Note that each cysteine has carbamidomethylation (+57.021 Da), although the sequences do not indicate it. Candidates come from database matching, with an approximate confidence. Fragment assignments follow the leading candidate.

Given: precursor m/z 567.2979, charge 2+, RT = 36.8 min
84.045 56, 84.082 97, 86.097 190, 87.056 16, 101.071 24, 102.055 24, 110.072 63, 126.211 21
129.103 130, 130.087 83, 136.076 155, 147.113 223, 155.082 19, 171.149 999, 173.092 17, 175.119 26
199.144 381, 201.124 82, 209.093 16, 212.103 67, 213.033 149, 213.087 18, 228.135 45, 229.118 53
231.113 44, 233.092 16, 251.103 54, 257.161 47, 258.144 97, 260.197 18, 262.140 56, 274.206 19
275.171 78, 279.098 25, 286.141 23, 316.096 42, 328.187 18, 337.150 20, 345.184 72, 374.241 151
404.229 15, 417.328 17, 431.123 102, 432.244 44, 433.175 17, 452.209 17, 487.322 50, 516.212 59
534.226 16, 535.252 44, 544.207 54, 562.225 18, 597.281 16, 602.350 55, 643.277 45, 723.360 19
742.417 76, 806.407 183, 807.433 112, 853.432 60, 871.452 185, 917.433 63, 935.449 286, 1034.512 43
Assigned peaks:
147.11,y1 +K
275.17,y2 +Q
374.24,y3 +V
487.32,y4 +I
602.35,y5 +D
806.41,y7 +GM[Oxidation]
935.45,y8 +E
1034.51,y9 +V
199.14,b2 +VV
328.19,b3 +E
129.10,y1-H2O
130.09,y1-NH3
257.16,y2-H2O
258.14,y2-NH3
871.45,y8-CH4SO
917.43,y8-H2O
171.15,a2
201.12,internal VE-CO
228.14,internal VQ
229.12,internal VE
286.14,internal VEG
433.18,internal VEGM[Oxidation]
84.05,imm. E-H2O
84.08,imm. K-NH3
86.10,imm. L/I
101.07,imm. Q
102.06,imm. E
Suggested sequence: VVEGM[Oxidation]DIVQK
How sure: 0.99
Lower-ranked matches: -
PTMs: oxidation on M5; Error: +1.3 ppm; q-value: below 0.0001; Measured neutral mass: 1132.581 Da; Order taken from the database: G4-M5

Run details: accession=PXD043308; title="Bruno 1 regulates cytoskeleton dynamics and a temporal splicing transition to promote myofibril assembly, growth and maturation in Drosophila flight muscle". Taxon: Drosophila melanogaster. Recorded for this sample: material: flight muscle. Enzymatic digestion was performed using trypsin. MS instrument: Q Exactive HF | fragmentation: HCD.